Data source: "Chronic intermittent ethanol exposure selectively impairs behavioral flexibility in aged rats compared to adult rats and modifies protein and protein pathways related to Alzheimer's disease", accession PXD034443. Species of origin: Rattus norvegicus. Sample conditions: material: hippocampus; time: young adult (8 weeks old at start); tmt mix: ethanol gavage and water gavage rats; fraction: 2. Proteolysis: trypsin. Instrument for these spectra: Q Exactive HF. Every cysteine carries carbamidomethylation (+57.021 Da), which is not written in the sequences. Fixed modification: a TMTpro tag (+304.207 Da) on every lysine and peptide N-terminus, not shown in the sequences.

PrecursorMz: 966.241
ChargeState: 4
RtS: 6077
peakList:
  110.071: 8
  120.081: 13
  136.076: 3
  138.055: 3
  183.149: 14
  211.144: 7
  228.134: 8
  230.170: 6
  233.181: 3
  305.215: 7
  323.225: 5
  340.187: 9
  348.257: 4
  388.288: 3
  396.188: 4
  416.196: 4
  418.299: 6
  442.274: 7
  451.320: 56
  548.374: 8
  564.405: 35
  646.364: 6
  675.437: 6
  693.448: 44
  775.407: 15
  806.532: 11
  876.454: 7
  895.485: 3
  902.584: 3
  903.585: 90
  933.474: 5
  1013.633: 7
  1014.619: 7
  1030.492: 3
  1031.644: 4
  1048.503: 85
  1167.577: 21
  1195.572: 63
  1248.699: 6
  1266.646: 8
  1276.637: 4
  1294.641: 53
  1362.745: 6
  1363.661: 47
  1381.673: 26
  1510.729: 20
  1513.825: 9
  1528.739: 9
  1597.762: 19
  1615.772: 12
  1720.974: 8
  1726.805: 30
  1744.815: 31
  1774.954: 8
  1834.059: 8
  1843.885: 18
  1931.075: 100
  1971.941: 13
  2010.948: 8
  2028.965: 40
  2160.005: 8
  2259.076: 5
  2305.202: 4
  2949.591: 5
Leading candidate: HGFETGDFVSFSEVQGMVQLNGCQPIEIK (confidence 0.99)
Formula: C159[13C]14H267N39[15N]4O52S2
Theoretical neutral mass: 3860.9363 Da
Share of listed intensity explained: 82%
Backbone bonds with an ion: 25 of 28
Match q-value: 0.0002
Source protein: Ubiquitin-like modifier-activating enzyme 1 (Uba1, Q5U300)
Location: 240-268
Species: Rattus norvegicus
Order taken from the database: G2-F3, Q19-L20, G22-C23
Peak assignments:
451.320,y1
564.405,y2
693.448,y3
806.532,y4
903.585,y5
1031.644,y6
1248.699,y8
1362.745,y9
442.274,b1
646.364,b3
775.407,b4
876.454,b5
933.474,b6
1048.503,b7
1195.572,b8
1294.641,b9
1381.673,b10
1528.739,b11
1615.772,b12
1744.815,b13
1843.885,b14
1971.941,b15
2028.965,b16
2160.005,b17
2259.076,b18
675.437,y3-H2O
1013.633,y6-H2O
1014.619,y6-NH3
1030.492,b7-H2O
1276.637,b9-H2O
1363.661,b10-H2O
1510.729,b11-H2O
1597.762,b12-H2O
1726.805,b13-H2O
2010.948,b16-H2O
1167.577,a8
1266.646,a9
183.149,int. PI-CO
211.144,int. PI
228.134,int. VQ
340.187,int. PIE
416.196,int. VQGM
110.071,imm. H
120.081,imm. F
305.215,intact tag